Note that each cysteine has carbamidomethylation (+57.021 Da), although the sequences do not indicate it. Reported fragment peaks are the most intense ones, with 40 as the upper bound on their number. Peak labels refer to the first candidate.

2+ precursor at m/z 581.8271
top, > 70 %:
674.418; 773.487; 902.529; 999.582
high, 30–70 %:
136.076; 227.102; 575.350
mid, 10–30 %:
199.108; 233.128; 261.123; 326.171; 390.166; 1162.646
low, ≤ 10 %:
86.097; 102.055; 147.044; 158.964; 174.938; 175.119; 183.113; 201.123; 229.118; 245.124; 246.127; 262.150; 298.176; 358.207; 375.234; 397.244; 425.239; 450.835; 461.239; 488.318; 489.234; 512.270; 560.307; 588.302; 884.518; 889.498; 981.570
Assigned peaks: 86.097 = immonium L/I | 102.055 = immonium E | 136.076 = immonium Y | 175.119 = y1 | 183.113 = internal SL-H2O | 199.108 = internal PE-CO | 201.123 = internal SL | 227.102 = internal PE | 229.118 = internal EV | 233.128 = a2 | 245.124 = y2-NH3 | 261.123 = b2 | 262.150 = y2 | 326.171 = internal PEV | 358.207 = y3-NH3 | 375.234 = y3 | 390.166 = b3 | 425.239 = internal PEVV | 461.239 = a4 | 488.318 = y4 | 489.234 = b4 | 512.270 = internal PEVVS | 560.307 = a5 | 575.350 = y5 | 588.302 = b5 | 674.418 = y6 | 773.487 = y7 | 884.518 = y8-H2O | 902.529 = y8 | 981.570 = y9-H2O | 999.582 = y9 | 1162.646 = precursor
Likeliest peptide: YPEVVSLLSR - firm, 99%
PTMs: none | Elemental formula: C53H87N13O16 | Matched intensity: 97% | Bonds covered: 9 of 9 | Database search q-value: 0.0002 | From protein: Uncharacterized protein (NCAV_1162, A0A2K5ARU7) | Location: 188-197 | Species: Candidatus Nitrosocaldus | Neutral mass: 1161.640 Da | Order taken from the database: none

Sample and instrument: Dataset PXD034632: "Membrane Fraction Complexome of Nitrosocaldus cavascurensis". The biological material was derived from Candidatus Nitrosocaldus cavascurensis. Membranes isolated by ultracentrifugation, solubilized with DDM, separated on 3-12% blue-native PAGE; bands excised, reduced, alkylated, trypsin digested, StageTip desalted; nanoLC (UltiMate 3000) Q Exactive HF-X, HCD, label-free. The sample: material: cell membrane fraction; medium: freshwater medium with 1 mM ammonium chloride and 1 mM pyruvate; setting: bioreactor batch culture at 68 °C, pH 7.0; extract: n-dodecyl-beta-D-maltoside solubilized membrane proteins, blue-native PAGE gel bands. Peptides were produced with trypsin as the protease. The software merged each recognised isotope cluster into one peak at charge 1.